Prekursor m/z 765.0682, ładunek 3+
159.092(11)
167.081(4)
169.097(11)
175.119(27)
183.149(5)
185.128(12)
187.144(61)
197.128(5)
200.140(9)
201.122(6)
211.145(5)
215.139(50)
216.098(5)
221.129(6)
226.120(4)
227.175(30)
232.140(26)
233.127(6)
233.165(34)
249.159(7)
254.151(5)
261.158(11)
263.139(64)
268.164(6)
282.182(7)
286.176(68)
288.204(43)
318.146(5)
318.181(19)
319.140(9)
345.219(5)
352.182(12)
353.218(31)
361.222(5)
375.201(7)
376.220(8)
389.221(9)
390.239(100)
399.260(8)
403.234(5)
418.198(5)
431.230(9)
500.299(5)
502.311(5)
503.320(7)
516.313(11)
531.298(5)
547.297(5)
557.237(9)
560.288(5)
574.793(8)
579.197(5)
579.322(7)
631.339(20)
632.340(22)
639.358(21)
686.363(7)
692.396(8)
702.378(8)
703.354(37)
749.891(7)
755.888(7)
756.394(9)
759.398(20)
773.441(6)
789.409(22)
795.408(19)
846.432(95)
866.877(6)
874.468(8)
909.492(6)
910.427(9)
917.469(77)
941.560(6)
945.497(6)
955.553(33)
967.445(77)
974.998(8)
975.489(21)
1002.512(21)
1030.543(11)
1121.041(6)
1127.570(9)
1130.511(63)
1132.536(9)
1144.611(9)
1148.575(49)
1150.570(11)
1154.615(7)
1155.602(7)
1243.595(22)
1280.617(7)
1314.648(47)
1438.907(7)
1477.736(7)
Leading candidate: FLGAIDSLGAGFNLASQDLDLR, secure
Modifications: none
Molecular formula: C102H161N27O33
Calculated mass: 2292.1750 Da
Bonds covered: 18 of 21
Source protein: Transcription-repair-coupling factor (mfd, A1B8N3)
Position in protein: 935-956
Order taken from the database: F1-L2, D6-S7, L8-G9
Peaks accounted for:
* 846.43 = y(7)
* 917.47 = y(8)
* 288.20 = y(2)
* 233.17 = a(2)
* 175.12 = y(1)
* 1002.51 = b(11)
* 631.34 = y(5)
* 759.40 = y(6)
* 795.41 = y(15)(2+)
* 318.18 = b(3)
* 1030.54 = y(9)
* 516.31 = y(4)
* 261.16 = b(2)
* 1144.61 = y(10)
* 389.22 = b(4)
* 319.14 = internal-GFN
* 1127.57 = y(10)-17
* 874.47 = b(9)
* 686.36 = b(7)-18
* 375.20 = internal-FNL
* 945.50 = b(10)
* 403.23 = y(3)
* 361.22 = a(4)
* 502.31 = b(5)

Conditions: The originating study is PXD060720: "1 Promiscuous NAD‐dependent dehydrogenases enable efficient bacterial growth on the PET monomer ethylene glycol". Species sampled: Paracoccus denitrificans SD1. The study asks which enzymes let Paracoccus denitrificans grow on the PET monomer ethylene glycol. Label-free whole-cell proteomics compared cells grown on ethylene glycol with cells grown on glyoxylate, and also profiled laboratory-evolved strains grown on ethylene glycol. Conditions of this sample: material: cells. Peptides were generated by digestion with trypsin. Fragmentation: HCD; instrument: Orbitrap Exploris 480.